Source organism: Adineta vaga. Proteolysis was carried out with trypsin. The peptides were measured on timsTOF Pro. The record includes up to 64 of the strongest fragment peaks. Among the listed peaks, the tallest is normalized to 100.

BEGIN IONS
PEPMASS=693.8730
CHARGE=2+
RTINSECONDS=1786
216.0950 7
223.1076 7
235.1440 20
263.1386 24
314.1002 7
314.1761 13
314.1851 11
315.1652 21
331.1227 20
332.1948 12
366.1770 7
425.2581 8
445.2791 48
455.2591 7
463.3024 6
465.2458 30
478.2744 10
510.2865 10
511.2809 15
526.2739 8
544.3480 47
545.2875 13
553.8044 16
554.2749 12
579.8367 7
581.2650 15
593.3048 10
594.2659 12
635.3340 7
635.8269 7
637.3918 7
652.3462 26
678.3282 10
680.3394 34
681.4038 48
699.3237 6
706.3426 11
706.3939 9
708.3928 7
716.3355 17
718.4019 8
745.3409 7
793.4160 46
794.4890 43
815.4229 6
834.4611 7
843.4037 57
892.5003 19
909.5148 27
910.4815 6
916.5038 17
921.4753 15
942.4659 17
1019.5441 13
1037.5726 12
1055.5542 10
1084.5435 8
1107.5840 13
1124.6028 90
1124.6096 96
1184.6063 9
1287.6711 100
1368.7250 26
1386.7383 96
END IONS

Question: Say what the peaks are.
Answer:
- 332.1948: y3
- 445.2791: y4
- 544.3480: y5
- 681.4038: y6
- 794.4890: y7
- 909.5148: y8
- 455.2591: y8 2+
- 1037.5726: y9
- 1124.6028: y10
- 1287.6711: y11
- 263.1386: b2
- 706.3426: b6
- 843.4037: b7
- 942.4659: b8
- 1055.5542: b9
- 314.1851: y3-H2O
- 315.1652: y3-NH3
- 892.5003: y8-NH3
- 510.2865: y9-H2O 2+
- 1107.5840: y10-NH3
- 553.8044: y10-H2O 2+
- 635.3340: y11-H2O 2+
- 635.8269: y11-NH3 2+
- 235.1440: a2
- 1386.7383: precursor
- 331.1227: int SQD
- 366.1770: int DLH
- 463.3024: int LHVI
- 465.2458: int DLHV
- 478.2744: int HVIQ

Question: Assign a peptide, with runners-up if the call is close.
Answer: VYSQDLHVIQGK
Estimated confidence: 99%

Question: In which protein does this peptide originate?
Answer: RRM domain-containing protein (IZO911_LOCUS1937, A0A819APH1, Adineta steineri), residues 214 to 225; it is shared, with other genes numbering 2.

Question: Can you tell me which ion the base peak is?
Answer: The peak at m/z 1287.6711 is y11: the last 11 residues (YSQDLHVIQGK), charge 1+.